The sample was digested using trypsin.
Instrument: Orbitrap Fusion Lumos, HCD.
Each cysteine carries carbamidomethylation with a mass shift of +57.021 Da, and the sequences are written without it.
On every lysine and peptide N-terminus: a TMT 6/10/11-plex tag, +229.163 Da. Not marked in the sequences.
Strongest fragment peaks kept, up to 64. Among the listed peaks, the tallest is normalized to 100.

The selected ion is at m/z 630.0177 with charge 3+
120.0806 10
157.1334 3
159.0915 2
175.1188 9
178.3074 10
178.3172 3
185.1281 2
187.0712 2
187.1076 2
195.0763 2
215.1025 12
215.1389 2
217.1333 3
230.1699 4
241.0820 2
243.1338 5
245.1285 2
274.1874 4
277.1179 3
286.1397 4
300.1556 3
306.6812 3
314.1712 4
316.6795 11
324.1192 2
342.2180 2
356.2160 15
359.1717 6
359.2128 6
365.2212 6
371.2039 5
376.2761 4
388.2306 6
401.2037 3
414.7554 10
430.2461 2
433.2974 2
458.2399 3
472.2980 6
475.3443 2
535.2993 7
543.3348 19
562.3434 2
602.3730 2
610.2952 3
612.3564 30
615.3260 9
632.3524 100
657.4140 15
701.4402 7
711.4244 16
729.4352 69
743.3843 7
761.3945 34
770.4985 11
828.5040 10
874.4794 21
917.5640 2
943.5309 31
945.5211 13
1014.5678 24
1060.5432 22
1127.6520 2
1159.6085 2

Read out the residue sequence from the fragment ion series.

At charge 3+, a precursor m/z of 630.0177 gives a neutral mass of 1887.031 Da.

y series read C-terminus first; origin at water plus a proton (19.018):
y1 175.1188: +156.1010 = R
y2 274.1874: +99.0686 = V
y3 388.2306: +114.0432 = N
y4 535.2993: +147.0687 = F
y5 632.3524: +97.0531 = P
y6 761.3945: +129.0421 = E
y7 874.4794: +113.0849 = L/I
y8 945.5211: +71.0417 = A
y9 1060.5432: +115.0221 = D
y10 1159.6085: +99.0653 = V
From the end of the y ladder to the whole peptide (MH+): 728.43 = a gap (residues unknown)

Beginning at a proton (1.007), read the b ions from the N-terminus:
b1 359.2128: +358.2055 = E with the terminal +229.16
b2 472.2980: +113.0852 = L/I
b3 543.3348: +71.0368 = A
b5 729.4352: +186.1004 = possibly S + V
b6 828.5040: +99.0688 = V
b7 943.5309: +115.0269 = D
b8 1014.5678: +71.0369 = A
b9 1127.6520: +113.0842 = L/I

That gives ELA{186.1004}VDALEPFNVR; these steps do not settle the rest. Each L may be isoleucine.

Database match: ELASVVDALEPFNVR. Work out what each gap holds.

Gap 186.1004 -> SV (186.100)
Whole peptide: calculated 1887.030 Da, measured 1887.031.

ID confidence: 99%
Ion assignments:
y5: 632.3524
b5: 729.4352
y6: 761.3945
b7: 943.5309
b4-H2O: 612.3564
b8: 1014.5678
y9: 1060.5432
y7: 874.4794
b3: 543.3348
b5-H2O: 711.4244
y8: 945.5211
internal-VD: 215.1025
y5++: 316.6795
Imm-F: 120.0806
b6: 828.5040
y1: 175.1188
y5-NH3: 615.3260
y4: 535.2993
a5: 701.4402
y6-H2O: 743.3843
b2: 472.2980
y3: 388.2306
b1: 359.2128
internal-PFN: 359.1717
y3-NH3: 371.2039
internal-LE: 243.1338
internal-VVD: 314.1712
whole tag: 230.1699
internal-VDA: 286.1397
y2: 274.1874
internal-LA-CO: 157.1334
internal-PFNV: 458.2399
internal-DAL: 300.1556
internal-SVVD: 401.2037
internal-PF-CO: 217.1333
internal-PF: 245.1285
internal-LA: 185.1281
y10: 1159.6085
internal-DA: 187.0712
internal-LE-CO: 215.1389
internal-SV: 187.1076
b9: 1127.6520